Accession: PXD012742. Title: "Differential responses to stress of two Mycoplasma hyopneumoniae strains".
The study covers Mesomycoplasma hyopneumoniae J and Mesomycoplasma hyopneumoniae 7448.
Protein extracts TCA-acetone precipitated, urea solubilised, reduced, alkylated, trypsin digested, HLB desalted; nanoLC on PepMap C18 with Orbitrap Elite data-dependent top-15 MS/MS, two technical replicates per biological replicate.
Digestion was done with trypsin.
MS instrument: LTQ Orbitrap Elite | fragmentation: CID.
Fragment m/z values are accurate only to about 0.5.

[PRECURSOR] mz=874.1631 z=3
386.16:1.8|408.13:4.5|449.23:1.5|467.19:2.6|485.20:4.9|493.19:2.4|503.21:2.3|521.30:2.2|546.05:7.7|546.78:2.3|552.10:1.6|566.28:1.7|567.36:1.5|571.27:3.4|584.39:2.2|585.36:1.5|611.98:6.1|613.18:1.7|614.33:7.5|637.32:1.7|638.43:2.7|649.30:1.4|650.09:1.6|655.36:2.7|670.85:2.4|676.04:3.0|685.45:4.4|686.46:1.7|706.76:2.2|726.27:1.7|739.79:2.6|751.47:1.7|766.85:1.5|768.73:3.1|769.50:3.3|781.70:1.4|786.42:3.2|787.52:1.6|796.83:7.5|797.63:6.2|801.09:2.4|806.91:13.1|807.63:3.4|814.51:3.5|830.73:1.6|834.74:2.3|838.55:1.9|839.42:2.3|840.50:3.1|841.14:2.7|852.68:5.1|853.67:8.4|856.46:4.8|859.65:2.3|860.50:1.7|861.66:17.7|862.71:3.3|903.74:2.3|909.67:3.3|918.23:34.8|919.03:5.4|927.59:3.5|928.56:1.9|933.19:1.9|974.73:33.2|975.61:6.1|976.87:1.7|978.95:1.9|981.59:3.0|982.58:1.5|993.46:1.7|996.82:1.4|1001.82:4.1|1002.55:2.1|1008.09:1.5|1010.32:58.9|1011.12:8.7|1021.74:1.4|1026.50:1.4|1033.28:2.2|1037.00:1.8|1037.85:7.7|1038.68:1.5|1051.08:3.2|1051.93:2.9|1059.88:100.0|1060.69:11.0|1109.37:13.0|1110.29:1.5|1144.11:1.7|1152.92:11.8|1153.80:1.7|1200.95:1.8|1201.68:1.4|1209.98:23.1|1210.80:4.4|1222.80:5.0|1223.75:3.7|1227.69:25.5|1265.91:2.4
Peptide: TTNSVVAIIENQKPVVLENPNGKR
Match probability: 0.99
Next best: nothing close
Modifications: none | Chemical formula: C113H194N34O37 | Theoretical neutral mass: 2619.4344 Da | Bond coverage: 14 of 23 | Protein: Chaperone protein DnaK (dnaK, Q4A8U5) | Protein's organism: Mesomycoplasma hyopneumoniae | Observed mass: 2619.467 Da | Peptide ends: one end was not made by the enzyme | Order not fixed by the main ion series: E10-Q12, P14-V16, P20-R24
What each peak is:
485.20 b5-H2O
503.21 b5
571.27 y5
584.39 b6-H2O
655.36 b7-H2O
676.04 y12++
685.45 y6
686.46 y6 iso1
786.42 b8
787.52 b8 iso1
806.91 y22+++
814.51 y7
861.66 y15++
918.23 y16++
927.59 y8
928.56 y8 iso1
974.73 y17++
1010.32 y18++
1059.88 y19++
1109.37 y20++
1152.92 y21++
1209.98 y22++
1222.80 y11